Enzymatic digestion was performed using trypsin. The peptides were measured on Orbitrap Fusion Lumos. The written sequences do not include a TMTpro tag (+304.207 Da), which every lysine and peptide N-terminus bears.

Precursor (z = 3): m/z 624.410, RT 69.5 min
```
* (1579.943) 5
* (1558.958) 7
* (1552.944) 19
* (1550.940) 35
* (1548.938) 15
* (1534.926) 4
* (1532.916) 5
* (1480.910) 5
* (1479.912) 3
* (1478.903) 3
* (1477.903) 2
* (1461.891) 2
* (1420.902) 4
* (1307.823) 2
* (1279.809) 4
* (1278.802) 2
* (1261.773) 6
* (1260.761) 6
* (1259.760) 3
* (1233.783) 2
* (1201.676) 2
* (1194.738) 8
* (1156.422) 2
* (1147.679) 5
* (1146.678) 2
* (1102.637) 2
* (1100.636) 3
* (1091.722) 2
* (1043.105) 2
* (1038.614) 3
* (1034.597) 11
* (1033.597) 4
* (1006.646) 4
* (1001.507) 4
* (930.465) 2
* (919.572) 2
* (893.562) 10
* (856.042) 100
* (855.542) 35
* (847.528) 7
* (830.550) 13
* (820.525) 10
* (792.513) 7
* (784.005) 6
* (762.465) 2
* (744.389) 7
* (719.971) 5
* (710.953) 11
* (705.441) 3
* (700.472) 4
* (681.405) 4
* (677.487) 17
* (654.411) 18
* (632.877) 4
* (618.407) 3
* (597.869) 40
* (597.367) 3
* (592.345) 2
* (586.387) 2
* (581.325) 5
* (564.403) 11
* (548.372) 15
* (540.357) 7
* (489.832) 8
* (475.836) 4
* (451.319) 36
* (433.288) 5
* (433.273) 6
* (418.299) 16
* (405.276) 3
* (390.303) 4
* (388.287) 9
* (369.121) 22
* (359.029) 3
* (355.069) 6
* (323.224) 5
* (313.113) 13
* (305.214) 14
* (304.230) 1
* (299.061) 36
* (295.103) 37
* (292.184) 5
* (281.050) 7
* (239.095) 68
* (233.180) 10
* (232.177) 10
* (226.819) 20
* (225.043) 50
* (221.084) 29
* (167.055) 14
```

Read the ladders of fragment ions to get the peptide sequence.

Precursor at m/z 624.410 and 3+, hence neutral mass 1870.208 Da.

y ladder from the C-terminus, baseline water + proton = 19.018:
y1 451.319: +432.301 = K(+304.21)
y2 564.403: +113.084 = L/I
y3 677.487: +113.084 = L/I
y4 792.513: +115.026 = D
y5 893.562: +101.049 = T
y6 1006.646: +113.084 = L/I
What is left from the last y ion to MH+: 864.57 = perhaps K(+304.21) + Q, after taking off the terminal +304.21 (order unknown)

Here is the b series, read from the N-terminus and starting from a proton (1.007):
b1 433.273: +432.266 = Q with the terminal +304.21
b? 1194.738: +761.465 = a gap, left open
b? 1307.823: +113.085 = L/I
b? 1420.902: +113.079 = L/I
(MH+ - H2O) less the final b ion: 432.30 = K(+304.21)

Across the two ladders, b 433.273 to the complement of y 1006.646: 432.30 = K(+304.21)

Record: peptide QKLTDLIK, matched; mass 1870.207 Da, calculated. These steps cannot tell L from I.

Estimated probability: 99%
Fragment ions:
mz,ion
305.214,cleaved tag
405.276,a1
433.273,b1
433.288,b2^2
451.319,y1
489.832,b3^2
540.357,b4^2
564.403,y2
597.869,b5^2
618.407,parent-H2O^3
654.411,b6^2
677.487,y3
710.953,b7^2
719.971,y7^2
762.465,int. KLTD
792.513,y4
893.562,y5
1006.646,y6
1194.738,b5
1307.823,b6
1420.902,b7